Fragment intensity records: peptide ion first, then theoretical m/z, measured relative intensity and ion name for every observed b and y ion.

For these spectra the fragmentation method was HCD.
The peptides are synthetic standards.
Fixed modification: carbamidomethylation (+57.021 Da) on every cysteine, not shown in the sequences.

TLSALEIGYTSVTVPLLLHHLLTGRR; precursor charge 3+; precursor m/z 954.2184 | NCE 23
- 175.119 (7) "y1"
- 215.139 (8) "b2"
- 373.208 (5) "b4"
- 486.292 (7) "b5"
- 615.335 (17) "b6"
- 713.444 (5) "y12 2+"
- 728.419 (8) "b7"
- 785.440 (5) "b8"
- 813.502 (8) "y14 2+"
- 863.036 (7) "y15 2+"
- 906.552 (15) "y16 2+"
- 948.504 (43) "b9"
- 957.076 (32) "y17 2+"
- 1038.607 (33) "y18 2+"
- 1067.118 (100) "y19 2+"
- 1123.660 (39) "y20 2+"
- 1188.182 (34) "y21 2+"
- 1244.724 (7) "y22 2+"
- 1280.242 (4) "y23 2+"
- 1323.758 (13) "y24 2+"

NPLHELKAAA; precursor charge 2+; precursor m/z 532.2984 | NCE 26
- 161.092 (27) "y2"
- 212.103 (19) "b2"
- 232.129 (14) "y3"
- 325.187 (40) "b3"
- 360.224 (14) "y4"
- 370.208 (24) "y7 2+"
- 416.737 (12) "b7 2+"
- 426.751 (37) "y8 2+"
- 452.256 (51) "b8 2+"
- 462.246 (19) "b4"
- 473.308 (14) "y5"
- 475.277 (66) "y9 2+"
- 487.775 (100) "b9 2+"
- 591.289 (16) "b5"
- 602.351 (30) "y6"
- 704.373 (33) "b6"
- 739.410 (95) "y7"
- 832.468 (17) "b7"
- 852.494 (18) "y8"
- 903.505 (12) "b8"

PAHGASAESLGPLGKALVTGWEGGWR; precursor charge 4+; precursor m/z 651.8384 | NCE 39
- 169.097 (30) "b2"
- 175.119 (85) "y1"
- 261.127 (17) "b6 2+"
- 306.156 (11) "b3"
- 361.198 (8) "y2"
- 363.178 (9) "b4"
- 395.685 (9) "y6 2+"
- 418.220 (9) "y3"
- 424.196 (7) "y7 2+"
- 434.215 (22) "b5"
- 475.241 (100) "y4"
- 521.247 (20) "b6"
- 592.284 (19) "b7"
- 604.284 (64) "y5"
- 687.362 (16) "b15 2+"
- 708.873 (12) "y13 2+"
- 722.881 (10) "b16 2+"
- 779.423 (9) "b17 2+"
- 790.363 (39) "y6"
- 808.358 (25) "b9"
- 842.452 (10) "y16 2+"
- 847.385 (49) "y7"
- 948.432 (36) "y8"
- 978.464 (18) "b11"
- 1047.501 (10) "y9"
- 1160.585 (17) "y10"
- 1231.622 (15) "y11"

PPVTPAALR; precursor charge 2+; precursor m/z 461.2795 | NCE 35
- 175.119 (34) "y1"
- 195.113 (10) "b2"
- 264.169 (11) "y5 2+"
- 288.203 (4) "y2"
- 294.181 (21) "b3"
- 314.692 (8) "y6 2+"
- 359.240 (3) "y3"
- 395.229 (12) "b4"
- 412.753 (53) "y8 2+"
- 430.277 (5) "y4"
- 527.330 (94) "y5"
- 628.378 (96) "y6"
- 634.356 (6) "b7"
- 727.446 (43) "y7"
- 747.440 (4) "b8"
- 824.499 (100) "y8"

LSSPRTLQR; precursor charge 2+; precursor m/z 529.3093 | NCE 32
- 175.119 (100) "y1"
- 201.123 (26) "b2"
- 303.178 (6) "y2"
- 385.735 (23) "y6 2+"
- 416.262 (10) "y3"
- 429.251 (19) "y7 2+"
- 472.767 (10) "y8 2+"
- 517.309 (25) "y4"
- 541.309 (4) "b5"
- 642.357 (8) "b6"
- 755.441 (18) "b7"
- 883.500 (55) "b8"

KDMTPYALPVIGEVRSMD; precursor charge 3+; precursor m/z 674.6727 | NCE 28
- 134.045 (19) "y1"
- 265.085 (1) "y2"
- 368.668 (5) "y6 2+"
- 368.670 (5) "b6 2+"
- 397.179 (1) "y7 2+"
- 404.189 (12) "b7 2+"
- 453.721 (13) "y8 2+"
- 460.731 (14) "b8 2+"
- 476.217 (5) "b4"
- 508.218 (8) "y4"
- 509.257 (31) "b9 2+"
- 551.782 (80) "y10 2+"
- 558.792 (9) "b10 2+"
- 573.270 (4) "b5"
- 607.287 (19) "y5"
- 608.324 (7) "y11 2+"
- 615.334 (3) "b11 2+"
- 643.842 (3) "y12 2+"
- 643.844 (3) "b12 2+"
- 708.366 (1) "b13 2+"
- 736.329 (25) "y6"
- 736.333 (25) "b6"
- 793.351 (100) "y7"
- 807.371 (47) "b7"
- 835.950 (4) "b15 2+"
- 879.466 (5) "b16 2+"
- 889.944 (9) "y16 2+"
- 906.435 (62) "y8"
- 920.455 (81) "b8"
- 1005.503 (13) "y9"
- 1102.556 (34) "y10"
- 1116.576 (30) "b10"
- 1229.660 (2) "b11"

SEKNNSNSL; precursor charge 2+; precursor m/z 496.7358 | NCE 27
- 132.102 (51) "y1"
- 217.082 (68) "b2"
- 219.134 (100) "y2"
- 387.672 (36) "b7 2+"
- 431.188 (56) "b8 2+"
- 459.220 (15) "b4"
- 660.295 (17) "b6"
- 774.338 (55) "b7"
- 776.390 (87) "y7"
- 861.370 (34) "b8"

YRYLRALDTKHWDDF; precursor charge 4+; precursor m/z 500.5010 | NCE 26
- 166.086 (35) "y1"
- 281.113 (6) "y2"
- 376.714 (1) "b5 2+"
- 396.140 (1) "y3"
- 473.261 (5) "b11 3+"
- 474.714 (23) "y7 2+"
- 526.288 (51) "b8 2+"
- 535.288 (8) "b12 3+"
- 573.630 (22) "b13 3+"
- 576.812 (1) "b9 2+"
- 582.219 (1) "y4"
- 611.973 (100) "b14 3+"
- 612.644 (42) "y14 3+"
- 640.859 (4) "b10 2+"
- 709.389 (1) "b11 2+"
- 719.278 (1) "y5"

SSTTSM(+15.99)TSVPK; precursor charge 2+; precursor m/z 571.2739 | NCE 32
- 147.113 (11) "y1"
- 175.071 (7) "b2"
- 244.166 (100) "y2"
- 343.234 (4) "y3"
- 433.718 (1) "y8 2+"
- 531.314 (5) "y5"
- 678.349 (5) "y6"
- 765.381 (17) "y7"
- 866.429 (15) "y8"
- 967.477 (8) "y9"

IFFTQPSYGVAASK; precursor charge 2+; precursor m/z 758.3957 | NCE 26
- 147.113 (1) "y1"
- 234.145 (3) "y2"
- 261.160 (30) "b2"
- 305.182 (2) "y3"
- 376.219 (5) "y4"
- 391.706 (1) "y8 2+"
- 408.228 (9) "b3"
- 440.232 (1) "y9 2+"
- 475.287 (1) "y5"
- 504.261 (3) "y10 2+"
- 509.276 (6) "b4"
- 532.309 (4) "y6"
- 554.785 (1) "y11 2+"
- 628.320 (5) "y12 2+"
- 637.334 (8) "b5"
- 695.372 (3) "y7"
- 701.854 (2) "y13 2+"
- 782.404 (3) "y8"
- 879.457 (100) "y9"
- 984.483 (1) "b8"
- 1007.516 (9) "y10"
- 1108.563 (18) "y11"
- 1140.572 (1) "b10"
- 1211.609 (1) "b11"
- 1255.632 (16) "y12"
- 1282.647 (1) "b12"
- 1402.700 (1) "y13"

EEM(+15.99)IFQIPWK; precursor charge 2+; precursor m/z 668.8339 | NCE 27
- 147.113 (5) "y1"
- 259.092 (6) "b2"
- 333.192 (7) "y2"
- 406.128 (14) "b3"
- 409.732 (1) "y6 2+"
- 430.245 (100) "y3"
- 466.274 (1) "y7 2+"
- 519.212 (4) "b4"
- 539.791 (9) "y8 2+"
- 543.329 (19) "y4"
- 604.313 (1) "y9 2+"
- 666.280 (2) "b5"
- 671.388 (18) "y5"
- 794.339 (3) "b6"
- 818.456 (52) "y6"
- 907.423 (3) "b7"
- 931.540 (19) "y7"
- 1004.476 (1) "b8"
- 1078.575 (6) "y8"
- 1190.555 (1) "b9"

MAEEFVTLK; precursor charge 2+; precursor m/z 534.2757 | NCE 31
- 147.113 (15) "y1"
- 203.085 (67) "b2"
- 260.197 (14) "y2"
- 304.194 (2) "y5 2+"
- 332.127 (13) "b3"
- 361.245 (49) "y3"
- 460.313 (18) "y4"
- 461.170 (3) "b4"
- 468.755 (1) "y8 2+"
- 607.381 (33) "y5"
- 608.238 (2) "b5"
- 707.307 (1) "b6"
- 736.424 (42) "y6"
- 808.355 (1) "b7"
- 865.467 (100) "y7"
- 936.504 (95) "y8"